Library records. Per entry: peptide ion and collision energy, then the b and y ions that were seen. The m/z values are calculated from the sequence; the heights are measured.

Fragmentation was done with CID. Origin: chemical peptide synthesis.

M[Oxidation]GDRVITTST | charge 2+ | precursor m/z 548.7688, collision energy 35
207.098	24	y2
308.145	12	y3
409.193	41	y4
445.724	12	b8^2
475.251	18	y9^2
489.240	47	b9^2
522.277	24	y5
575.261	12	b5
688.345	100	b6
789.392	47	b7
890.440	59	b8
977.472	12	b9

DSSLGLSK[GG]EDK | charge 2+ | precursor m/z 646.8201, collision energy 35
203.066	1	b2
262.140	8	y2
290.098	5	b3
391.182	6	y3
403.182	3	b4
445.733	3	y7^2
460.204	6	b5
502.275	16	y8^2
545.791	40	y9^2
573.288	13	b6
573.767	2	b10^2
589.307	38	y10^2
633.320	17	y4
660.320	2	b7
720.352	77	y5
833.436	25	y6
890.458	100	y7
902.458	5	b8
1003.542	14	y8
1031.500	9	b9
1090.574	4	y9
1146.527	6	b10

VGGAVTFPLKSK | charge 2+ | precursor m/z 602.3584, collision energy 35
214.119	4	b3
234.145	6	y2
285.156	21	b4
362.240	4	y3
384.224	10	b5
410.750	2	y7^2
460.284	6	y8^2
475.324	2	y4
485.272	3	b6
495.803	8	y9^2
524.313	32	y10^2
529.306	2	b11^2
552.824	49	y11^2
572.377	46	y5
632.340	7	b7
719.445	40	y6
729.393	1	b8
820.493	100	y7
842.477	2	b9
919.561	36	y8
970.572	5	b10
990.598	2	y9
1047.620	4	y10
1057.604	7	b11
1104.641	3	y11

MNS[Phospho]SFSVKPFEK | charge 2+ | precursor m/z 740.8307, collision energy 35
246.091	6	b2
276.155	3	y2
374.224	6	y6^2
413.089	7	b3
417.740	2	y7^2
423.224	5	y3
500.121	1	b4
520.277	100	y4
534.790	9	y9^2
603.257	3	b10^2
618.289	20	y10^2
647.190	19	b5
648.372	88	y5
667.778	5	b11^2
675.310	7	y11^2
747.440	5	y6
833.290	4	b7
834.472	30	y7
961.385	16	b8
981.540	13	y8
1068.572	29	y9
1205.506	3	b10
1235.571	3	y10
1334.549	7	b11